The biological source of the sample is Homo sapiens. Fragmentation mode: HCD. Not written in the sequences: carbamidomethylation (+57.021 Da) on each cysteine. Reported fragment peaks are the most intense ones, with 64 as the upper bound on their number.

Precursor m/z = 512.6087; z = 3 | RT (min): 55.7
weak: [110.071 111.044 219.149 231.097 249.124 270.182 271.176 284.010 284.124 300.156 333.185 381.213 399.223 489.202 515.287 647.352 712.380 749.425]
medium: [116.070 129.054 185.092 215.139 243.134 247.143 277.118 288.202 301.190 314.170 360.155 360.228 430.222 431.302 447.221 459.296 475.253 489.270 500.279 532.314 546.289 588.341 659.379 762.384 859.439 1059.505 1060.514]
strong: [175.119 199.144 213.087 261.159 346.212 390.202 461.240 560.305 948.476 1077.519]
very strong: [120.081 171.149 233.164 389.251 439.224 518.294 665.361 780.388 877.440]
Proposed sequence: VVFIEAPDFETLR
Assignment confidence: very high
Modified residues: none
Elemental formula: C72H110N16O21
Calculated mass: 1534.8031 Da
Share of listed intensity explained: 91%
Bond coverage: 11 of 12
Source protein: MAGUK p55 subfamily member 2 (MPP2, Q14168)
Neutral mass: 1534.804 Da
Order taken from the database: none
Interpreted peaks:
- imm F, 120.08
- a2, 171.15
- y1, 175.12
- int PD-CO, 185.09
- b2, 199.14
- int PD, 213.09
- int TL, 215.14
- int VF-CO, 219.15
- int ET, 231.10
- int FI-CO, 233.16
- int IE, 243.13
- int VF, 247.14
- int FE-CO, 249.12
- int FI, 261.16
- y2-NH3, 271.18
- int FE, 277.12
- int APD, 284.12
- y2, 288.20
- int IEA, 314.17
- y5++, 333.19
- b3, 346.21
- int PDF, 360.16
- int VFI, 360.23
- y3, 389.25
- int FIE, 390.20
- y7-H2O++, 430.22
- a4, 431.30
- y7++, 439.22
- b4, 459.30
- int FIEA, 461.24
- int VFIE, 489.27
- y4-H2O, 500.28
- y4, 518.29
- b5, 588.34
- y5-H2O, 647.35
- b6, 659.38
- y5, 665.36
- y6-H2O, 762.38
- y6, 780.39
- y7, 877.44
- y8, 948.48
- y9-H2O, 1059.51
- y9-H2O M+1, 1060.51
- y9, 1077.52